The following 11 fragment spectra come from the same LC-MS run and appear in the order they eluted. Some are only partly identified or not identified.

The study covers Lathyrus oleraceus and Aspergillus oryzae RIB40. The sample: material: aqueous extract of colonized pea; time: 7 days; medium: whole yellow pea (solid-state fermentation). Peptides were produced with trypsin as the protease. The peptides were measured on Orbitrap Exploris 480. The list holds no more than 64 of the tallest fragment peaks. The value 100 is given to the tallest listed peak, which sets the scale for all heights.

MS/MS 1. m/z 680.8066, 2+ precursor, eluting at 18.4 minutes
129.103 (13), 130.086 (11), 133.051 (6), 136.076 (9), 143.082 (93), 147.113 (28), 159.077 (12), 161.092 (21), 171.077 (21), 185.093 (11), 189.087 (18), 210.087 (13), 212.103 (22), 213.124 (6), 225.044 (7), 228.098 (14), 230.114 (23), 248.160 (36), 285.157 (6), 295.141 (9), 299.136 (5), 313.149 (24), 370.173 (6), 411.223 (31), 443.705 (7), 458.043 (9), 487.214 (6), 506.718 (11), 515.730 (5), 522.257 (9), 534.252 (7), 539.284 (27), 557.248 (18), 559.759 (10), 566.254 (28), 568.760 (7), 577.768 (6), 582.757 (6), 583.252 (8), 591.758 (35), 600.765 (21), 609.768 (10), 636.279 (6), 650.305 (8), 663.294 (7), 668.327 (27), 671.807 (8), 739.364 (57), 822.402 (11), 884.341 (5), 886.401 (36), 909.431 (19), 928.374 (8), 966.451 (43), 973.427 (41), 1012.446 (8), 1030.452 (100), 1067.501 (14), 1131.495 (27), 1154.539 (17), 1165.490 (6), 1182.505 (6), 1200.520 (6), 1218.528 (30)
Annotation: {"y1 +K": 147.113, "y2 +T": 248.160, "y3 +Y": 411.223, "y4 +Q": 539.284, "y5 +E": 668.327, "y6 +A": 739.364, "y7 +M[Oxidation]": 886.401, "y7^2": 443.705, "y8 +S": 973.427, "y8^2": 487.214, "y9 +G": 1030.452, "y9^2": 515.730, "y10 +T": 1131.495, "y10^2": 566.254, "y11 +S": 1218.528, "y11^2": 609.768, "b2 +AA": 143.082, "b3 +S": 230.114, "y1-H2O": 129.103, "y1-NH3": 130.086, "y4-NH3": 522.257, "y5-H2O": 650.305, "y7-CH4SO": 822.402, "y8-CH4SO": 909.431, "y9-CH4SO": 966.451, "y9-H2O": 1012.446, "y9-H2O^2": 506.718, "y10-CH4SO": 1067.501, "y10-CH4SO^2": 534.252, "y10-H2O^2": 557.248, "y11-CH4SO": 1154.539, "y11-H2O": 1200.520, "y11-CH4SO^2": 577.768, "y11-H2O^2": 600.765, "y12-H2O^2": 636.279, "b3-H2O": 212.103, "b4-H2O": 313.149, "b5-H2O": 370.173, "precursor-H2O^2": 671.807, "int AS": 159.077, "int ST-CO": 161.092, "int ST-H2O": 171.077, "int ST": 189.087, "Y immonium": 136.076}
Suggested sequence: AASTGSM[Oxidation]AEQYTK, probability 0.99
Explained intensity: 84%
Taxon: Aspergillus oryzae
Stretches of unproven order: none

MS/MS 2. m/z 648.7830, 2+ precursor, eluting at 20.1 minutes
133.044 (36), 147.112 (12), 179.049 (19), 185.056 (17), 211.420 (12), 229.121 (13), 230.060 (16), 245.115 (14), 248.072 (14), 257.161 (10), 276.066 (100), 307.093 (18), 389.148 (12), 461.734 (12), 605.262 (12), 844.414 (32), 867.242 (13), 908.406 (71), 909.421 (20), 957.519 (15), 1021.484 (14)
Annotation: {"y1 +K": 147.112, "y8": 908.406, "y9 +I": 1021.484, "b2 +C[Carbamidomethyl]D": 276.066, "b3 +I": 389.148, "y2-H2O": 257.161, "y8-CH4SO": 844.414, "a1": 133.044, "a2": 248.072}
Suggested sequence: C[Carbamidomethyl]DIGNM[Oxidation]ESVQK, probability 0.55; or other, probability 0.45

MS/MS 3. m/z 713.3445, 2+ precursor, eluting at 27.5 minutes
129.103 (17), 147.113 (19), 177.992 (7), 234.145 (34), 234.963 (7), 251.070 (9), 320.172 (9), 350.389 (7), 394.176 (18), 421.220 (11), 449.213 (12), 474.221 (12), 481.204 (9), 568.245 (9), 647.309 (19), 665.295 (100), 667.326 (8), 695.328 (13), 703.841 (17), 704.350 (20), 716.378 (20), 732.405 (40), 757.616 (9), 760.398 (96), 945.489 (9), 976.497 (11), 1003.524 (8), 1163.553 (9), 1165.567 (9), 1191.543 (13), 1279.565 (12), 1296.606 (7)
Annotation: {"y1 +K": 147.113, "y2 +S": 234.145, "y3 +C[Carbamidomethyl]": 394.176, "y4 +S": 481.204, "y5 +S": 568.245, "y6 +P": 665.295, "b2 +YR": 320.172, "b3 +E": 449.213, "b5 +PT": 647.309, "b6 +I": 760.398, "b10": 1191.543, "y1-H2O": 129.103, "a3": 421.220, "a6": 732.405, "a10": 1163.553, "precursor-H2O^2": 703.841}
Suggested sequence: YREPTIPSSC[Carbamidomethyl]SK selected as M+1, probability 0.99
Explained intensity: 72%
Taxon: Aspergillus oryzae
Stretches of unproven order: Y1-R2, P4-T5

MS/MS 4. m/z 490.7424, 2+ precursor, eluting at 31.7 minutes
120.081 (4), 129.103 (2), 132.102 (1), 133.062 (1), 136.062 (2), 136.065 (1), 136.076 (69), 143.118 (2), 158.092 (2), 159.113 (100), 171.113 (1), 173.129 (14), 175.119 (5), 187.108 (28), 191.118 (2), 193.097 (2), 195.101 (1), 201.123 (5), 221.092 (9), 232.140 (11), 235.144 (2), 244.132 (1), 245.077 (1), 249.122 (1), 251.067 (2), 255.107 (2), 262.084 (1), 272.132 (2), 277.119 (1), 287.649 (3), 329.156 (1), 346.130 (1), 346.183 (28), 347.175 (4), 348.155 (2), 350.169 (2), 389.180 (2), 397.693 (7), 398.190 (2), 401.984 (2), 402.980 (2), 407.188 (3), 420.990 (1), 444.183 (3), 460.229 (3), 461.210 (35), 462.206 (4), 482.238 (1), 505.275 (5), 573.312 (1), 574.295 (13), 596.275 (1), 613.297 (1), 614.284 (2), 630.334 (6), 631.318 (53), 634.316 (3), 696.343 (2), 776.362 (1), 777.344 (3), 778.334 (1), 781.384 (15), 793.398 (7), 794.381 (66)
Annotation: {"y1 +R": 175.119, "y2 +G": 232.140, "y3 +N": 346.183, "y4 +N[Deamidated]": 461.210, "y5 +I": 574.295, "y5^2": 287.649, "y6 +G": 631.318, "y7 +Y": 794.381, "y7^2": 397.693, "b2 +SV": 187.108, "b3 +Y": 350.169, "b4 +G": 407.188, "y1-NH3": 158.092, "y3-NH3": 329.156, "y4-NH3": 444.183, "y6-NH3": 614.284, "b4-H2O": 389.180, "a2": 159.113, "int GI-CO": 143.118, "int GI": 171.113, "int YG-CO": 193.097, "int YG": 221.092, "Y immonium": 136.076}
Suggested sequence: SVYGIN[Deamidated]NGR, probability 0.95
Explained intensity: 79%
Taxon: Aspergillus oryzae
Stretches of unproven order: S1-V2

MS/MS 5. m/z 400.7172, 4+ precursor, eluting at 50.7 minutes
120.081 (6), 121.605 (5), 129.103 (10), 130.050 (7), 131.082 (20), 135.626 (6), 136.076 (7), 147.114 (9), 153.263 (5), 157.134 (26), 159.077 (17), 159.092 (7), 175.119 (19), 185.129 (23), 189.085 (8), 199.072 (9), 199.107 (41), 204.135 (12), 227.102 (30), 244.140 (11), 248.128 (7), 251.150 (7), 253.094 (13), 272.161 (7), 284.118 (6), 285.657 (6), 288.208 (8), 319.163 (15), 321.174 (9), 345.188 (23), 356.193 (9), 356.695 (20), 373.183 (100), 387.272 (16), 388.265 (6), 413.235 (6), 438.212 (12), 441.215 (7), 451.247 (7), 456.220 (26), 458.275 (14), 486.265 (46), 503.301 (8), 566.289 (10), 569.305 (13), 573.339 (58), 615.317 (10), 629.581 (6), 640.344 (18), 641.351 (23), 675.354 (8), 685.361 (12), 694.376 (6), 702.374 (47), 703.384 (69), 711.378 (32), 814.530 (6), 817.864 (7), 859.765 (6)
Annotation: {"y1 +K": 147.114, "y2 +G": 204.135, "y3 +D": 319.163, "y4 +H": 456.220, "y5 +I": 569.305, "y6 +A": 640.344, "y7 +A": 711.378, "y7^2": 356.193, "b2 +RS": 244.140, "b3 +E": 373.183, "b4 +I": 486.265, "b5 +E": 615.317, "y1-H2O": 129.103, "y4-H2O": 438.212, "a3": 345.188, "a4": 458.275, "int SAL": 272.161, "y7^2 iso1": 356.695, "y6 iso1": 641.351}
Suggested sequence: RSEIESALAAIHDGK selected as M+3, probability 0.99
Explained intensity: 41%
Taxon: Aspergillus oryzae
Stretches of unproven order: R1-S2, S6-L8

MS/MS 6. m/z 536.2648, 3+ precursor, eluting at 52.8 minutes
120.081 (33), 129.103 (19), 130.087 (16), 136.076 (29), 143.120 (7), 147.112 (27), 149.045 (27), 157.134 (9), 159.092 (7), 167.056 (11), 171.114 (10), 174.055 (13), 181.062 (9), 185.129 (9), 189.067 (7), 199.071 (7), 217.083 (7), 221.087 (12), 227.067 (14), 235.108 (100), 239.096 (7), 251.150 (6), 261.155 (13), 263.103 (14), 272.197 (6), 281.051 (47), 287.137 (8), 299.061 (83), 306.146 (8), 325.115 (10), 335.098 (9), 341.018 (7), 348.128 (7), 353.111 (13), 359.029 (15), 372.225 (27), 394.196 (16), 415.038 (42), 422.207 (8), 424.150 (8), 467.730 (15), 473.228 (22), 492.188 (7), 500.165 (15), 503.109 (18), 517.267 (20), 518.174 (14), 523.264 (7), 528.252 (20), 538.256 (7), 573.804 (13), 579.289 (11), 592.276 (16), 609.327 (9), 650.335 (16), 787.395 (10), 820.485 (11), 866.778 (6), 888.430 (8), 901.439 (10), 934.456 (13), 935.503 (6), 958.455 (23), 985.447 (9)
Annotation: {"y1 +K": 147.112, "y5": 579.289, "y6 +A": 650.335, "y7 +H": 787.395, "y7^2": 394.196, "y8 +F": 934.456, "y8^2": 467.730, "y9^2 +V": 517.267, "y10^2 +I": 573.804, "y11^2 +A": 609.327, "y1-H2O": 129.103, "y1-NH3": 130.087, "b2-H2O": 227.067, "a2": 217.083, "F immonium": 120.081}
Suggested sequence: EDGSAIVFHAFNNGK selected as M+1, probability 0.90
Explained intensity: 23%
Taxon: Aspergillus oryzae
Stretches of unproven order: E1-S4, F11-G14

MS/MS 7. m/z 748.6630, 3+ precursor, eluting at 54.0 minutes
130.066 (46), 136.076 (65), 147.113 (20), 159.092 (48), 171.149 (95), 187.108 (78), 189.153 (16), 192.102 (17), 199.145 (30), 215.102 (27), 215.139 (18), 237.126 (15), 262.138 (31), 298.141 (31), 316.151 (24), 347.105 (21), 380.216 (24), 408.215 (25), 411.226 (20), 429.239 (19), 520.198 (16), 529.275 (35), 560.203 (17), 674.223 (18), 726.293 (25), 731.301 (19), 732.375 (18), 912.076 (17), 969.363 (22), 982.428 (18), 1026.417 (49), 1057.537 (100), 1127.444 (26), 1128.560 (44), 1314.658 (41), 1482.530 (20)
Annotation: {"y1 +K": 147.113, "y2 +D": 262.138, "y6": 726.293, "y8 +QD": 969.363, "y9 +G": 1026.417, "y10 +T": 1127.444, "b2 +DV": 215.102, "b3 +T": 316.151, "b4 +I": 429.239, "b3-H2O": 298.141, "b4-H2O": 411.226, "a2": 187.108, "int EC[Carbamidomethyl]G": 347.105, "Y immonium": 136.076}
Suggested sequence: DVTIVEC[Carbamidomethyl]GELTGQDYDDADK selected as M+1, probability 0.90
Explained intensity: 40%
Taxon: Aspergillus oryzae
Stretches of unproven order: D1-V2, V5-L10, Q13-D14, Y15-A18

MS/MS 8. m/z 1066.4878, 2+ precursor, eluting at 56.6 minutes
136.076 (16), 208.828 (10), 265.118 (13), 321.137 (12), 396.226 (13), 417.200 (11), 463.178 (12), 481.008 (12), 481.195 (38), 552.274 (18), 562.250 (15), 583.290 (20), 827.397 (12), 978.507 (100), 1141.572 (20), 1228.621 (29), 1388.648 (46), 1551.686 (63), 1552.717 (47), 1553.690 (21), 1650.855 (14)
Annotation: {"y4": 583.290, "y8": 978.507, "y9 +Y": 1141.572, "y10 +S": 1228.621, "y11 +C[Carbamidomethyl]": 1388.648, "y12 +Y": 1551.686, "b2 +YT": 265.118, "b4 +TD": 481.195, "b4-H2O": 463.178, "b5-H2O": 562.250, "int PAQV": 396.226, "int TTDV": 417.200, "Y immonium": 136.076}
Suggested sequence: YTTDVYC[Carbamidomethyl]SYPAQVC[Carbamidomethyl]IYK selected as M+1, probability 0.90
Explained intensity: 73%
Taxon: Aspergillus oryzae
Stretches of unproven order: Y1-T2, T3-D4, P10-V13, C14-K17

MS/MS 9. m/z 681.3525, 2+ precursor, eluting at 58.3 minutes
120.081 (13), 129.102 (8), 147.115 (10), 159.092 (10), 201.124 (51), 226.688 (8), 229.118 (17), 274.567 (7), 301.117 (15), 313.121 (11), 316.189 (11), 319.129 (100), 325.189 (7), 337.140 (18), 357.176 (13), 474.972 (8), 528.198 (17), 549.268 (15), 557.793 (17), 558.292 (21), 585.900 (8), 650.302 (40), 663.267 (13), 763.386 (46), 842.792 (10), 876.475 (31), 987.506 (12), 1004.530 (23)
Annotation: {"y1 +K": 147.115, "y6": 650.302, "y7 +I": 763.386, "y8 +L": 876.475, "y9 +Q": 1004.530, "b2 +DL": 229.118, "b3 +Q": 357.176, "y1-H2O": 129.102, "y9-NH3": 987.506, "y10-H2O^2": 557.793, "y10-NH3^2": 558.292, "a2": 201.124}
Suggested sequence: DLQQLITEGSEK selected as M+1, probability 0.99
Explained intensity: 51%
Taxon: Aspergillus oryzae
Stretches of unproven order: D1-L2, T7-E11

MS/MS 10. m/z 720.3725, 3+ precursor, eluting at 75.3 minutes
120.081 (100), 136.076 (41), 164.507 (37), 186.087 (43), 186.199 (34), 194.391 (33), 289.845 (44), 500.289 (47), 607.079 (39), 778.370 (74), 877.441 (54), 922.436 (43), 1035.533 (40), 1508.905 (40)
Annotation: {"y4": 500.289, "y6 +YD": 778.370, "y7 +V": 877.441, "b2 +NA": 186.087, "b11": 922.436, "b12 +I": 1035.533, "F immonium": 120.081, "Y immonium": 136.076}
Suggested sequence: NAAGANPPTAGIFVVYDLPDR selected as M+1, probability 0.90
Explained intensity: 66%
Taxon: Aspergillus oryzae
Stretches of unproven order: N1-A2, A3-G11, F13-V14, Y16-D17, L18-R21

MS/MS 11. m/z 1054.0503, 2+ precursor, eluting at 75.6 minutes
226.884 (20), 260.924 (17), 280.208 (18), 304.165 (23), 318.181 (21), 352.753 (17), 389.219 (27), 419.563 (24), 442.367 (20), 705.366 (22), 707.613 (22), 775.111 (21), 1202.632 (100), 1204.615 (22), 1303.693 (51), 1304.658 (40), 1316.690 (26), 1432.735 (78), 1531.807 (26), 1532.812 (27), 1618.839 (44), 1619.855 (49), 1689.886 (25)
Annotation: {"y12": 1202.632, "y13 +T": 1303.693, "y14 +E": 1432.735, "y15 +V": 1531.807, "y16 +S": 1618.839, "y17 +A": 1689.886, "b3 +VGF": 304.165, "y15 iso1": 1532.812, "y16 iso1": 1619.855}
Suggested sequence: VGFLASVETPASIEAASELSK selected as M+1, probability 0.90
Explained intensity: 57%
Taxon: Aspergillus oryzae
Stretches of unproven order: V1-F3, P10-K21